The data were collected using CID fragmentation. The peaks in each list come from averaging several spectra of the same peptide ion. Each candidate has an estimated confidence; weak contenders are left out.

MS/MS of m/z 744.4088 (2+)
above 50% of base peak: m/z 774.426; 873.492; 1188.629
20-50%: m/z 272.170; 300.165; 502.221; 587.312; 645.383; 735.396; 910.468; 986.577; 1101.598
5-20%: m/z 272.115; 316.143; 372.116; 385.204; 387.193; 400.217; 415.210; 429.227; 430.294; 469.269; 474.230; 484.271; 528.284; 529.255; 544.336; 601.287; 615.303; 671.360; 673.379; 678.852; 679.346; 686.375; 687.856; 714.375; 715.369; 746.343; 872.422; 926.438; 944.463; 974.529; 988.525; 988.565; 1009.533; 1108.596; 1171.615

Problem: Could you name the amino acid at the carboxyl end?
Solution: K = lysine.

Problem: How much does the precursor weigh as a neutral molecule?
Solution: It is 1486.803 Da, since (m/z − 1.00728) × 2 gives that value.

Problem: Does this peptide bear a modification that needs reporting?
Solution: No.

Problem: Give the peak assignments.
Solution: 430.294 -> y4, 544.336 -> y5 +N, 645.383 -> y6 +T, 774.426 -> y7 +E, 873.492 -> y8 +V, 986.577 -> y9 +L, 1101.598 -> y10 +D, 1188.629 -> y11 +S, 687.856 -> y12^2 +W, 300.165 -> b2 +LW, 387.193 -> b3 +S, 502.221 -> b4 +D, 615.303 -> b5 +L, 714.375 -> b6 +V, 944.463 -> b8 +ET, 678.852 -> y12-H2O^2, 679.346 -> y12-NH3^2, 926.438 -> b8-H2O, 272.170 -> a2, 474.230 -> a4, 587.312 -> a5, 686.375 -> a6, 735.396 -> parent-H2O^2, 316.143 -> SDL internal, 400.217 -> TNLA internal, 415.210 -> SDLV internal, 715.369 -> b6 iso1

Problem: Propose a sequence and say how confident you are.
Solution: LWSDLVETNLAVK
Certainty: near certain

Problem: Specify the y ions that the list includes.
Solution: y4, y5, y6, y7, y8, y9, y10, y11 and y12.

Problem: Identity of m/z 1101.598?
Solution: The signal at m/z 1101.598 corresponds to y10, namely the last 10 residues (DLVETNLAVK), charge 1+.

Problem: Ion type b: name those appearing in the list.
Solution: b2, b3, b4, b5, b6 and b8.